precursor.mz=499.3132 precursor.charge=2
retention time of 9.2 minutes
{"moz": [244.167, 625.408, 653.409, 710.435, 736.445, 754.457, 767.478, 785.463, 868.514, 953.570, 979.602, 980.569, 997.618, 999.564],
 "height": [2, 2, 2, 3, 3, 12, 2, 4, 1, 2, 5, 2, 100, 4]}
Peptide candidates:
- IVNRGITPK, 90%
Mods: none
Chemical formula: C44H80N14O12
Error: +3.8 ppm
Intensity explained: 88%
Bond coverage: 3 of 8
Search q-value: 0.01
Order not fixed by the main ion series: I1-V2, N3-I6, P8-K9
Marked peaks: 244.167: y2, 625.408: a6, 653.409: b6, 736.445: b7-H2O, 754.457: b7, 767.478: y7-H2O, 785.463: y7, 997.618: parent

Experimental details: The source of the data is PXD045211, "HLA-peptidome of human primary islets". The biological material was derived from Homo sapiens. Sample conditions: material: pancreatic islets; clinical group: non-diabetic donor; treatment: none (untreated); extract: HLA class I-bound peptides (W6/32 immunoprecipitation). Sample preparation did not include digestion with a protease. The spectra were recorded on timsTOF SCP.